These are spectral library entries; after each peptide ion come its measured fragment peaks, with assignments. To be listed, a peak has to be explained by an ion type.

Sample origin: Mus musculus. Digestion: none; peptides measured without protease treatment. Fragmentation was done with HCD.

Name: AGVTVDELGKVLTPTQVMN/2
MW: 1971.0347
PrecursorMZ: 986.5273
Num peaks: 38
104.054 12 M immonium
133.061 32 y1+
200.140 12 a3+
228.135 24 b3+
240.135 7 int GVT-H2O
247.075 6 y2-NH3+
258.146 7 int GVT
264.102 43 y2+
309.156 43 int PTQ-H2O
311.172 34 b4-H2O+
316.151 8 int TVD
327.167 82 int PTQ
329.183 25 b4+
363.170 7 y3+
410.241 26 b5-H2O+
426.236 72 int PTQV
428.215 20 int TPTQ
428.252 9 b5+
491.230 9 y4+
525.268 8 b6-H2O+
543.279 12 b6+
557.276 27 int PTQVM
654.312 10 b7-H2O+
672.299 13 y6-NH3+
689.330 100 y6+
767.395 14 b8-H2O+
785.406 17 b8+
790.378 45 y7+
842.426 7 b9+
845.974 6 b17-H2O++
854.980 11 b17++
970.523 15 b10+
1051.580 9 b11-H2O+
1069.592 29 b11+
1182.678 42 b12+
1187.649 12 y11+
1265.714 19 b13-H2O+
1283.724 58 b13+
Probability correct: 99%

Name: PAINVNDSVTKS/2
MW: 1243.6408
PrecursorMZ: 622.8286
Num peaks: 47
141.102 45 a2+
157.134 3 int AI-CO
169.097 100 b2+
185.129 3 int AI
186.124 4 int NV-CO
187.108 2 int SV
201.124 3 int VT
212.140 6 int TK-H2O
214.119 4 int NV
216.135 2 y2-H2O+
217.119 3 y2-NH3+
228.135 7 int IN
230.078 3 int ND
230.150 34 int TK
234.145 19 y2+
254.187 3 a3+
282.182 19 b3+
299.172 2 int AIN
317.182 3 y3-H2O+
335.193 14 y3+
368.230 2 a4+
379.198 6 b4-NH3+
396.225 15 b4+
416.178 2 int VNDS
434.262 3 y4+
443.189 3 int NVND
467.298 4 a5+
478.267 3 b5-NH3+
495.293 11 b5+
521.294 9 y5+
613.823 3 p-H2O++
614.315 2 p-NH3++
636.321 4 y6+
707.335 2 b7-NH3+
724.364 6 b7+
750.364 16 y7+
793.385 2 b8-H2O+
811.395 2 b8+
849.432 10 y8+
892.453 3 b9-H2O+
910.464 3 b9+
946.448 2 y9-NH3+
963.476 23 y9+
993.501 3 b10-H2O+
1011.512 3 b10+
1076.560 19 y10+
1147.597 10 y11+
Probability correct: 99%

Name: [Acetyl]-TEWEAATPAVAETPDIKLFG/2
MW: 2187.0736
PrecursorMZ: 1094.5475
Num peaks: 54
120.081 12 F immonium
159.092 100 W immonium
169.098 6 int PA
173.093 3 int AT
213.087 10 int PD
223.108 7 y2+
233.165 5 int LF-CO
242.187 8 int IK
244.130 5 int AAT
255.098 19 b2-H2O+
261.160 4 int LF
268.166 7 int PAV
273.109 8 b2+
288.135 5 int EW-CO
298.119 12 int EW-H2O
314.135 4 int TPD
316.130 40 int EW
326.172 11 int PDI
336.192 3 y3+
339.203 6 int PAVA
373.173 5 int EAAT
387.167 19 int WEA
427.162 11 int EWE-H2O
427.219 3 int TPDI
431.194 21 a3+
441.177 6 b3-H2O+
445.173 13 int EWE
454.267 14 int PDIK
458.204 3 int WEAA
459.188 60 b3+
464.288 26 y4+
468.246 9 int PAVAE
516.211 4 int EWEA
567.351 14 int PDIKL
569.294 13 int PAVAET
570.221 11 b4-H2O+
577.372 9 y5+
588.231 87 b4+
641.258 7 b5-H2O+
659.269 84 b5+
714.420 12 int PDIKLF
730.306 39 b6+
789.452 32 y7+
813.343 5 b7-H2O+
831.353 26 b7+
890.500 12 y8+
1019.543 3 y9+
1090.580 11 y10+
1189.648 3 y11+
1339.730 4 y13-H2O+
1357.740 41 y13+
1458.788 10 y14+
1529.824 5 y15+
1600.862 3 y16+
Probability correct: 99%